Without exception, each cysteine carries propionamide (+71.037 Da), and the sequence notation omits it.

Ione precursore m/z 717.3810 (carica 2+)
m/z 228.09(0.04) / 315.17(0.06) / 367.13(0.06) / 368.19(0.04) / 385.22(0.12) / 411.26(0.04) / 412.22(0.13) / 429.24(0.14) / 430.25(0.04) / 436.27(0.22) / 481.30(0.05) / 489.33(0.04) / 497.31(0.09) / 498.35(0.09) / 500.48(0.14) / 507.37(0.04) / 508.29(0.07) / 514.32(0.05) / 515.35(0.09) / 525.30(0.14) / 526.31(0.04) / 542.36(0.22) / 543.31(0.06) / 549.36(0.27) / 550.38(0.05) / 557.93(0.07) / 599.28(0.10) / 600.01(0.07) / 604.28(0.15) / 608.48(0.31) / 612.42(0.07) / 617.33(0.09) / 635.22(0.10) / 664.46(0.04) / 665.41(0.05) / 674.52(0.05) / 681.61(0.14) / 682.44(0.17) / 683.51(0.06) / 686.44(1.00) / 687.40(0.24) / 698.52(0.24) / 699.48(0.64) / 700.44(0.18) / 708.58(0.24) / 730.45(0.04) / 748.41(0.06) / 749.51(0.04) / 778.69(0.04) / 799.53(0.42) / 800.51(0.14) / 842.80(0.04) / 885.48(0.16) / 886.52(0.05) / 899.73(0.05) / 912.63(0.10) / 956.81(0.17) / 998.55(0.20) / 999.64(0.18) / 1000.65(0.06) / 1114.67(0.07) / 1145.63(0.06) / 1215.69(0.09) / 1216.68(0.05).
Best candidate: AFTDSLIHIFNR
Confidence: 0.99
Calculated mass: 1432.7463 Da | Precursor error: +0.8 ppm | Matched intensity: 53% | Bond coverage: 9 of 11
Peak annotations:
y5 686.44
y6 799.53
y10++ 608.48
y4 549.36
y5 iso1 687.40
precursor-H2O++ 708.58
y3 436.27
b9 998.55
y8 999.64
b8 885.48
y6 iso1 800.51
y8++ 500.48
b6 635.22
y7 912.63
y10 1215.69
b6-H2O 617.33
y9 1114.67
y9++ 557.93
b10 1145.63
b7 748.41
y8 iso1 1000.65
b8 iso1 886.52
y10 iso1 1216.68
y4 iso1 550.38
b7-H2O 730.45

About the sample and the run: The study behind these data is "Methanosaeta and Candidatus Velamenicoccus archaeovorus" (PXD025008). Sample conditions: run type: fraction series; organism: Methanosaeta and Candidatus Velamenicoccus archaeovorus (enrichment culture); material: cells; medium: methanogenic medium with limonene as carbon source; extract: 10 000 S pellet (10kS cells); fraction: gel slice 04. The protease here was trypsin. The measurements used LTQ Orbitrap Velos as the mass spectrometer and CID for fragmentation. The fragment scans are low resolution (about ±0.5 m/z).